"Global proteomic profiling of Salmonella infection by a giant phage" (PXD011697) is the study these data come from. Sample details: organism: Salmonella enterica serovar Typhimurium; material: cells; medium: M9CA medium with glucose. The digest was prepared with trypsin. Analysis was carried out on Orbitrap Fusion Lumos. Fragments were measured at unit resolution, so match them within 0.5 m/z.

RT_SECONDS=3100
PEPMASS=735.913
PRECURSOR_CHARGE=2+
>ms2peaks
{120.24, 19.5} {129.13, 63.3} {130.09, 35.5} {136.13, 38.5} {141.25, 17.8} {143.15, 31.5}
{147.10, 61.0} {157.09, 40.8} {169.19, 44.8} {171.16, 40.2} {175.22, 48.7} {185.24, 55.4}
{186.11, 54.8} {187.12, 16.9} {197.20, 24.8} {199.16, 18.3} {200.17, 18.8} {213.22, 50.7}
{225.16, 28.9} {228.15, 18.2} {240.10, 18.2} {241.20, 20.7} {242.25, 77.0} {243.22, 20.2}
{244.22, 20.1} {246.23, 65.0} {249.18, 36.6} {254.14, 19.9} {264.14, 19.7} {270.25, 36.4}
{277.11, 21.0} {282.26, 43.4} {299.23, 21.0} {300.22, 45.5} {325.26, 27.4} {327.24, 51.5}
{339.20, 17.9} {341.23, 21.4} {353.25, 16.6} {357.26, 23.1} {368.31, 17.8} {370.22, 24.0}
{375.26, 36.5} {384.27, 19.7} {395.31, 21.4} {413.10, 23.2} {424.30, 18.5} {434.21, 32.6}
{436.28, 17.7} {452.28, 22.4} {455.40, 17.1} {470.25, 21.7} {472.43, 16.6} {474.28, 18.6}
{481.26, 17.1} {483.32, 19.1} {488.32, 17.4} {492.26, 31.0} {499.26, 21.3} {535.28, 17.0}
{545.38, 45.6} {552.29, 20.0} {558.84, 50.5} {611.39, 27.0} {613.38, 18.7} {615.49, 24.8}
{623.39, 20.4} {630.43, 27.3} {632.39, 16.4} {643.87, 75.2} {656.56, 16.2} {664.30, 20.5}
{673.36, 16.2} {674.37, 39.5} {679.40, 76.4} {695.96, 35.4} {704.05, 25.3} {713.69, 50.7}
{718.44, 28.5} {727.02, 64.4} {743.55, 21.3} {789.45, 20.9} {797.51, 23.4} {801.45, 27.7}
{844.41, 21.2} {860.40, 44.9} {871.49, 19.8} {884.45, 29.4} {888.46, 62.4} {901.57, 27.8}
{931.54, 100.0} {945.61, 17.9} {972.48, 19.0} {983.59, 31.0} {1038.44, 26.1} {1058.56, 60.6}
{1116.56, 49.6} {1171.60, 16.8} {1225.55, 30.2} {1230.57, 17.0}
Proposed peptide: unidentified
Precursor neutral mass: 1469.811 Da